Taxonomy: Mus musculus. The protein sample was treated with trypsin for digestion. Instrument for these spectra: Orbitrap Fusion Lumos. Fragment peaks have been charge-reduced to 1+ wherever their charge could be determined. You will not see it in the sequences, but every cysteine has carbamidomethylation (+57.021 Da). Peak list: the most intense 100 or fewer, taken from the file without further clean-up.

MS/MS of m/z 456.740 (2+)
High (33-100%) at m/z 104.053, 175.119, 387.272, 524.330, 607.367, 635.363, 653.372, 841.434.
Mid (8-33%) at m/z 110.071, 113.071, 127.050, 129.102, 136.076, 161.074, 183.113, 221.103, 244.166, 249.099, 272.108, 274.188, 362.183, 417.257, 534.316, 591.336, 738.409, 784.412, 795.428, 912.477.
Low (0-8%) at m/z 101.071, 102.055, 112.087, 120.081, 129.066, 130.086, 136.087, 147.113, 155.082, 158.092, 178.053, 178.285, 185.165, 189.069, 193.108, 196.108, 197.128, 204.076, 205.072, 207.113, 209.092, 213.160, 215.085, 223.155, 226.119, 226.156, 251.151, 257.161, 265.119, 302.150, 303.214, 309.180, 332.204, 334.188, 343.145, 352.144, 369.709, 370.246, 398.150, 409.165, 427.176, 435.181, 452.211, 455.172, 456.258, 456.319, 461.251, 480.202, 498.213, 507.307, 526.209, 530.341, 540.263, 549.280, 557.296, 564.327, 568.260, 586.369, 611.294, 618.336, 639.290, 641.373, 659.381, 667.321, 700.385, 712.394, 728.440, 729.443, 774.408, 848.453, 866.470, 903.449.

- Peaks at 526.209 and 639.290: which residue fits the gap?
  The distance between the peaks is 113.081, which fits the residue mass of leucine or isoleucine (L/I), 113.084.

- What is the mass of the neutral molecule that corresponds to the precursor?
  (m/z − 1.00728) × 2 = 911.465 Da.

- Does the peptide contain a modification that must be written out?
  Yes, report formylation on T4.

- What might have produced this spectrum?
  AGMT(fo)HIVR
Match probability: 90%

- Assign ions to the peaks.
  101.071 a(2), 104.053 immonium M, 110.071 immonium H, 112.087 immonium R-NH3, 129.066 b(2), 158.092 y(1)-NH3, 161.074 internal-GM-CO, 175.119 y(1), 185.165 internal-IV-CO, 189.069 internal-GM, 213.160 internal-IV, 223.155 internal-HI-CO, 251.151 internal-HI, 257.161 y(2)-NH3, 274.188 y(2), 370.246 y(3)-NH3, 387.272 y(3), 398.150 internal-MT(fo)H, 455.172 internal-GMT(fo)H, 498.213 a(5), 507.307 y(4)-NH3, 524.330 y(4), 526.209 b(5), 611.294 a(6), 635.363 y(5)-H2O, 639.290 b(6), 653.372 y(5), 784.412 y(6), 841.434 y(7), 912.477 precursor